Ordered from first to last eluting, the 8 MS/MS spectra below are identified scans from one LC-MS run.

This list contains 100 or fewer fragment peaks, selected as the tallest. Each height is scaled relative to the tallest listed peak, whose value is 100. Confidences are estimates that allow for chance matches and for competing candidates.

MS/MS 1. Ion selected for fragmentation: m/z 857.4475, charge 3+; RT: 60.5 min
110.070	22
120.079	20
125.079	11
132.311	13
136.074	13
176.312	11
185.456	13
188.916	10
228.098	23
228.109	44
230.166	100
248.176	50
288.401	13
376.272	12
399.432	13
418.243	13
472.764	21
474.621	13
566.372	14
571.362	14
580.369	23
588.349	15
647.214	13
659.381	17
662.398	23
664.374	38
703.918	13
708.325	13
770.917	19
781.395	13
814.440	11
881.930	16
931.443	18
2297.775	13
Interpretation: (+229.16)-STPTAEDVTAPLVDERAPDK(+229.16) - 90%
Peaks accounted for: intact tag 230.166 | y1+ 376.272 | b2+ 418.243 | y6++ 472.764 | y3+ 588.349 | y4+ 659.381 | y12++ 770.917 | b7+ 931.443

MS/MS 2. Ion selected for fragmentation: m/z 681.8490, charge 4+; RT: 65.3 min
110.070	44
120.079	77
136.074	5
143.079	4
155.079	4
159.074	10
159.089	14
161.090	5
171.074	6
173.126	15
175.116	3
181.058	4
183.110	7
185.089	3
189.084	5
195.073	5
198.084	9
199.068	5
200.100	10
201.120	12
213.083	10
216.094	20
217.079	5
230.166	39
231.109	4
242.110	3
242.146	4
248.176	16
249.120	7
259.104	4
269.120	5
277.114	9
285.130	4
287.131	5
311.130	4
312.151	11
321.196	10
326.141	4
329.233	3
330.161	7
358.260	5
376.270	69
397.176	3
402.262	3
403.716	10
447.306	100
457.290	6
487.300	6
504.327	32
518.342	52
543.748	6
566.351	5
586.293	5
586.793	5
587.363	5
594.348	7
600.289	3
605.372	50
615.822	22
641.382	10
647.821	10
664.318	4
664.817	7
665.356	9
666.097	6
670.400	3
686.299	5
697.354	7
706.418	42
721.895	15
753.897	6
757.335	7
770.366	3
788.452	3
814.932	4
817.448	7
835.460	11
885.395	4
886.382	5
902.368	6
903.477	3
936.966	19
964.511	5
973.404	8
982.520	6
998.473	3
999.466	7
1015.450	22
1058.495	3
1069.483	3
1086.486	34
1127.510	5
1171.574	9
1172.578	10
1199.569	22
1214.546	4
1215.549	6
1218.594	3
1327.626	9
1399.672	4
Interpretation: (+229.16)-M(+15.99)VGEK(+229.16)C(+57.02)DVLWEDFHQK(+229.16) - 99%
Peaks accounted for: immonium H 110.070 | immonium F 120.079 | immonium W 159.089 | intact tag 230.166 | y3++ 321.196 | y1-H2O+ 358.260 | y1+ 376.270 | y2-NH3+ 487.300 | y2+ 504.327 | y3+ 641.382 | b7++ 647.821 | b8++ 697.354 | b9++ 753.897 | y4+ 788.452 | y5+ 903.477 | y7+ 1218.594

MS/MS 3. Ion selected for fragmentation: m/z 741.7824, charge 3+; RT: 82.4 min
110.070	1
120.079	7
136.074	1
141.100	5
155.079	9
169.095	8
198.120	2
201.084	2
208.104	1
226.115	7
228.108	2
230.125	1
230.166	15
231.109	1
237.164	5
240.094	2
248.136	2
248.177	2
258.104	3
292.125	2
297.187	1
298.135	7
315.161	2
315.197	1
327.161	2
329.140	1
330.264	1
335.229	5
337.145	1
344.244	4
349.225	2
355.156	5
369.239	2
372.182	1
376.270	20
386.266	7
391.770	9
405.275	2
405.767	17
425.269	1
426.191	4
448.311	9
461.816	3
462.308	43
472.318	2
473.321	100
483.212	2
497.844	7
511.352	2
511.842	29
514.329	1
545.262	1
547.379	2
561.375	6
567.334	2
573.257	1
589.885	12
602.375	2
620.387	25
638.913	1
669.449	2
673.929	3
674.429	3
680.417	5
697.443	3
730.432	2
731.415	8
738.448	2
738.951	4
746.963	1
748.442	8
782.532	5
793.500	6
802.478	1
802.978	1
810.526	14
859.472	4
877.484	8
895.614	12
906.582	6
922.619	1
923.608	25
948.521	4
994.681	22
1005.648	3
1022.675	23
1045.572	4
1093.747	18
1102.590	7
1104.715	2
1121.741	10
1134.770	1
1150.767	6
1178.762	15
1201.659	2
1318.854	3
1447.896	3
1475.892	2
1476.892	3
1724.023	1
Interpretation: (+229.16)-RPTILLVVGPAEQFPK(+229.16) - 99%
Peaks accounted for: immonium F 120.079 | PA-CO internal 141.100 | GP internal 155.079 | PA internal 169.095 | AE internal 201.084 | GPA internal 226.115 | intact tag 230.166 | y2++ 237.164 | EQ-H2O internal 240.094 | EQ internal 258.104 | PAE internal 298.135 | AEQ internal 329.140 | b4++ 349.225 | GPAE internal 355.156 | y1+ 376.270 | b1+ 386.266 | b5++ 405.767 | PTIL internal 425.269 | PAEQ internal 426.191 | b6++ 462.308 | y2+ 473.321 | b7++ 511.842 | b8++ 561.375 | b3-NH3+ 567.334 | PAEQF internal 573.257 | b9++ 589.885 | y3-H2O+ 602.375 | y3+ 620.387 | a4+ 669.449 | b11++ 673.929 | b11++ M+1 674.429 | b4-NH3+ 680.417 | b4+ 697.443 | y4-H2O+ 730.432 | y4-NH3+ 731.415 | b12++ 738.448 | b12++ M+1 738.951 | y4+ 748.442 | a5+ 782.532 | b5-NH3+ 793.500 | b13++ 802.478 | b13++ M+1 802.978 | b5+ 810.526 | y5-H2O+ 859.472 | y5+ 877.484 | a6+ 895.614 | b6-NH3+ 906.582 | b6+ 923.608 | y6+ 948.521 | a7+ 994.681 | b7-NH3+ 1005.648 | b7+ 1022.675 | y7+ 1045.572 | a8+ 1093.747 | y8+ 1102.590 | b8-NH3+ 1104.715 | b8+ 1121.741 | a9+ 1150.767 | b9+ 1178.762 | y9+ 1201.659 | a12+ 1447.896 | b12+ 1475.892 | b12+ M+1 1476.892

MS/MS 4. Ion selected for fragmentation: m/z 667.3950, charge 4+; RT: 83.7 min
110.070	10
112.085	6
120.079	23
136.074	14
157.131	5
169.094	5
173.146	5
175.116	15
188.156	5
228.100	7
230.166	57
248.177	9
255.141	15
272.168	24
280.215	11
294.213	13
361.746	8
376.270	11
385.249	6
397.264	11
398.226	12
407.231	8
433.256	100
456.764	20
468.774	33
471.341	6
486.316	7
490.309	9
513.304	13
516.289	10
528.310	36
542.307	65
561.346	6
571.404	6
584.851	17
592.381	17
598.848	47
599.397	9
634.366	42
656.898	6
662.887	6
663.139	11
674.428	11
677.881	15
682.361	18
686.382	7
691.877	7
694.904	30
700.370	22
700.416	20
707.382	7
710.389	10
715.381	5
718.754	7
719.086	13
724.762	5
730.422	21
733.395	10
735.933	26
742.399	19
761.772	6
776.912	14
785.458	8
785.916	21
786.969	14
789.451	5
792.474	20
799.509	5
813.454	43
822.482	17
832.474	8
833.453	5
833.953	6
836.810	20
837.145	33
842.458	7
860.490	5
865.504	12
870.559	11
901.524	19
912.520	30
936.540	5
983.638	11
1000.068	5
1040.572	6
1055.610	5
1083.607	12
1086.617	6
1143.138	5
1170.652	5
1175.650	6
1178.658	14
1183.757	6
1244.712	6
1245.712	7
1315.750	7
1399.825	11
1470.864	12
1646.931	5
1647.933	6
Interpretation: (+229.16)-K(+229.16)YDAFLASESLIK(+229.16)QIPR - 99%
Peaks accounted for: immonium R-NH3 112.085 | immonium F 120.079 | immonium Y 136.074 | y1+ 175.116 | intact tag 230.166 | y2-NH3+ 255.141 | y2+ 272.168 | b1++ 294.213 | y3+ 385.249 | b3++ 433.256 | b4++ 468.774 | IK(+229.16) internal 471.341 | K(+229.16)Q internal 486.316 | y4+ 513.304 | b5++ 542.307 | y8++ 592.381 | b6++ 598.848 | IK(+229.16)Q internal 599.397 | b7++ 634.366 | y9++ 656.898 | precursor-H2O++++ 662.887 | precursor-NH3++++ 663.139 | b8++ 677.881 | y10++ 700.416 | b13+++ 718.754 | b13+++ M+1 719.086 | b9-H2O++ 733.395 | y11++ 735.933 | b9++ 742.399 | b10-H2O++ 776.912 | b10++ 785.916 | y12++ 792.474 | b11-H2O++ 833.453 | b11-H2O++ M+1 833.953 | b11++ 842.458 | b3+ 865.504 | y5+ 870.559 | y14++ 901.524 | b4+ 936.540 | y6+ 983.638 | y16++ 1040.572 | a5+ 1055.610 | b5+ 1083.607 | y8+ 1183.757 | y10+ 1399.825 | y11+ 1470.864

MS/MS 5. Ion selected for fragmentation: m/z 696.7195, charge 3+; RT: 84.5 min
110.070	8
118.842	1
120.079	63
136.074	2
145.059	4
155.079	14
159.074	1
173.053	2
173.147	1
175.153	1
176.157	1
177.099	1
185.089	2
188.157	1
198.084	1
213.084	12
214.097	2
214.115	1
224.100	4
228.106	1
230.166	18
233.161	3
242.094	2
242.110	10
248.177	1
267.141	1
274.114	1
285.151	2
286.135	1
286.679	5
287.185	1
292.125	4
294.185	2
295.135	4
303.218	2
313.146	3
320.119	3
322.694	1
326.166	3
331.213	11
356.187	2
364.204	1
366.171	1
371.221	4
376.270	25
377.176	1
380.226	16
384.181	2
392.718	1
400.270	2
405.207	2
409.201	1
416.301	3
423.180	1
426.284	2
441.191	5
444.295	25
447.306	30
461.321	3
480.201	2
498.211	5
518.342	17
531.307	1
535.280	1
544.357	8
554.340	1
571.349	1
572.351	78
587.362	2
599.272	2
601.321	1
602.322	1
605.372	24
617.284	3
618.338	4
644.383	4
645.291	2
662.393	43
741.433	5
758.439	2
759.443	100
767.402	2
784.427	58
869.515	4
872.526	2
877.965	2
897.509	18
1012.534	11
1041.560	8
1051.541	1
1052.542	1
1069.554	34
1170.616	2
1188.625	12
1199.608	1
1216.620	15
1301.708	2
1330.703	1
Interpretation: (+229.16)-TIQPDLNGFIPGSAAK(+229.16) at M+1 - 90%
Peaks accounted for: immonium F 120.079 | GS internal 145.059 | PG internal 155.079 | SA internal 159.074 | PD-CO internal 185.089 | PD internal 213.084 | PGS-H2O internal 224.100 | intact tag 230.166 | PGS internal 242.110 | LNG internal 285.151 | y4-H2O++ 294.185 | a1+ 303.218 | PGSA internal 313.146 | y5-H2O++ 322.694 | PDL internal 326.166 | b1+ 331.213 | y6-H2O++ 371.221 | y1+ 376.270 | y6++ 380.226 | PGSAA internal 384.181 | a2+ 416.301 | b2-H2O+ 426.284 | b2+ 444.295 | y2+ 447.306 | y3+ 518.342 | a3+ 544.357 | b3-H2O+ 554.340 | b3+ 572.351 | y4-H2O+ 587.362 | y4+ 605.372 | y5-H2O+ 644.383 | y5+ 662.393 | y6-H2O+ 741.433 | y6+ 759.443 | b5-NH3+ 767.402 | b5+ 784.427 | a6+ 869.515 | y7+ 872.526 | b6+ 897.509 | b8-NH3+ 1051.541 | b8-NH3+ M+1 1052.542

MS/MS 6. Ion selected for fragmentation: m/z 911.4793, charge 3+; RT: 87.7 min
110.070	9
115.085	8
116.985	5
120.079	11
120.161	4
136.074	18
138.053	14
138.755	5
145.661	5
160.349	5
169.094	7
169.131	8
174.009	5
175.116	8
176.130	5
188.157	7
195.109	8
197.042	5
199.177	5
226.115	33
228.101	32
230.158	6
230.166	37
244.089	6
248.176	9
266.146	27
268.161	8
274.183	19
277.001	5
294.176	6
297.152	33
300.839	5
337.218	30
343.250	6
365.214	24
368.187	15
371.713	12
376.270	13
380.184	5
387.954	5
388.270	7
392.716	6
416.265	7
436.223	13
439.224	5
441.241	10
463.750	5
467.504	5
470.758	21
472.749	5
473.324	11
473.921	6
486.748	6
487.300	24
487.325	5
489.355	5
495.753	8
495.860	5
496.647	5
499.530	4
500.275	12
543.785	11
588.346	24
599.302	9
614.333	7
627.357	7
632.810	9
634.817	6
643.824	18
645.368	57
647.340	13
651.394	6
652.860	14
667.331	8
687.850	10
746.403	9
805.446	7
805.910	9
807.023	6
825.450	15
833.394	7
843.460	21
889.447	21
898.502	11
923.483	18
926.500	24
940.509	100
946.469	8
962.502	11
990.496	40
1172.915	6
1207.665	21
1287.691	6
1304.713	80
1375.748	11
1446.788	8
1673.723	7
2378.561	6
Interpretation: (+229.16)-SVATGPM(+15.99)TPQAAAPPAVPPVFPEVR - 99%
Peaks accounted for: immonium F 120.079 | AP internal 169.094 | y1+ 175.116 | PP internal 195.109 | PQ internal 226.115 | intact tag 230.166 | APP internal 266.146 | PAV internal 268.161 | y2+ 274.183 | VPP internal 294.176 | PQA internal 297.152 | PPAV internal 365.214 | PQAA internal 368.187 | a2+ 388.270 | b2+ 416.265 | PQAAA internal 439.224 | PPVF internal 441.241 | y8++ 470.758 | b3+ 487.300 | y4+ 500.275 | b4+ 588.346 | b5-H2O+ 627.357 | b5+ 645.368 | y5+ 647.340 | y12++ 652.860 | PPVFPE internal 667.331 | y6+ 746.403 | y7-H2O+ 825.450 | y7+ 843.460 | b7+ 889.447 | y8-NH3+ 923.483 | b8-CH4SO+ 926.500 | y8+ 940.509 | a8+ 962.502 | b8+ 990.496 | y11+ 1207.665 | y12-NH3+ 1287.691 | y12+ 1304.713 | y13+ 1375.748 | y14+ 1446.788

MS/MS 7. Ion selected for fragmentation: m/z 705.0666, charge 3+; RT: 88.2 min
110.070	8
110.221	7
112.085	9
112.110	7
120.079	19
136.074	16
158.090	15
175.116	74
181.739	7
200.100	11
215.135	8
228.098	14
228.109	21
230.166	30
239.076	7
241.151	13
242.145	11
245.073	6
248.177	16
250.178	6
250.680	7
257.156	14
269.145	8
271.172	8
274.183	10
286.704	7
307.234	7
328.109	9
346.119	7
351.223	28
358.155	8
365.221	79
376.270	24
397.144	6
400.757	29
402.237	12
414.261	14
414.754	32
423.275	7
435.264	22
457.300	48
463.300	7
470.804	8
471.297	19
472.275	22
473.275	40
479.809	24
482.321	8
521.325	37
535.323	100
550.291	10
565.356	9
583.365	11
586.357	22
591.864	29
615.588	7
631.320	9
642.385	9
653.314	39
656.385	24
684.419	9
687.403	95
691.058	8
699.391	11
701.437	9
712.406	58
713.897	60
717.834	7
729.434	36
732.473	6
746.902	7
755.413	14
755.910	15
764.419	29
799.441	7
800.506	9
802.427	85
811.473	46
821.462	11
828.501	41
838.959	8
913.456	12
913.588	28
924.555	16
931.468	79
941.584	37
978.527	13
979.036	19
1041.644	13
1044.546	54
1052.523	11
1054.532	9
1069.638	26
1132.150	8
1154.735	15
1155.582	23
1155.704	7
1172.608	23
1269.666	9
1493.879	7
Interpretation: (+229.16)-LRTEVIQLEDTLAQVR - 99%
Peaks accounted for: immonium R-NH3 112.085 | y1-NH3+ 158.090 | y1+ 175.116 | AQ internal 200.100 | TL internal 215.135 | intact tag 230.166 | IQ internal 242.145 | ED internal 245.073 | b2++ 250.178 | y2-NH3+ 257.156 | y2+ 274.183 | EDT-H2O internal 328.109 | EDT internal 346.119 | LED internal 358.155 | b4++ 365.221 | y3+ 402.237 | b5++ 414.754 | b6++ 471.297 | y4+ 473.275 | b2-NH3+ 482.321 | b7++ 535.323 | b3-NH3+ 583.365 | y5+ 586.357 | b8++ 591.864 | b9++ 656.385 | y6+ 687.403 | precursor-NH3+++ 699.391 | a4+ 701.437 | b4-NH3+ 712.406 | b10++ 713.897 | b4+ 729.434 | b11-H2O++ 755.413 | b11-NH3++ 755.910 | b11++ 764.419 | a5+ 800.506 | y7+ 802.427 | b5-NH3+ 811.473 | b5+ 828.501 | y8-H2O+ 913.456 | a6+ 913.588 | b6-NH3+ 924.555 | y8+ 931.468 | b6+ 941.584 | a7+ 1041.644 | y9+ 1044.546 | b7+ 1069.638 | y10-NH3+ 1155.582 | y10+ 1172.608

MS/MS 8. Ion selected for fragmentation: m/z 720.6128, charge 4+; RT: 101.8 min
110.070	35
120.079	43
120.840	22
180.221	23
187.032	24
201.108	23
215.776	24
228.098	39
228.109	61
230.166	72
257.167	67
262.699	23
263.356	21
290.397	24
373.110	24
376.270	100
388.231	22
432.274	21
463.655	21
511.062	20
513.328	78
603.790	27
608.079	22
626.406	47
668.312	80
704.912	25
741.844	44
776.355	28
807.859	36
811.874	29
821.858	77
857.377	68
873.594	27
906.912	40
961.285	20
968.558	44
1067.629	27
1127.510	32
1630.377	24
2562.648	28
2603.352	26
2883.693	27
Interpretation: (+229.16)-DGDGRISFEEFC(+57.02)AVVGGLDIHK(+229.16) - 90%
Peaks accounted for: immonium H 110.070 | immonium F 120.079 | intact tag 230.166 | y2++ 257.167 | y1+ 376.270 | y2+ 513.328 | b9++ 603.790 | y3+ 626.406 | b10++ 668.312 | b11++ 741.844 | b12++ 821.858 | b13++ 857.377 | b14++ 906.912 | y7+ 968.558 | y8+ 1067.629 | b19++ 1127.510

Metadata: Sample from Mus musculus. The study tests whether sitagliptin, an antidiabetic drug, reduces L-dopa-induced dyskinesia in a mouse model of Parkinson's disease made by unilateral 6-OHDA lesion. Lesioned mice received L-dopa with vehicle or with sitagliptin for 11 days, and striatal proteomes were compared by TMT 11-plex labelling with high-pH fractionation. Proteins were proteolysed with trypsin. Instrument used: Orbitrap Exploris 240. Fragmentation used: HCD.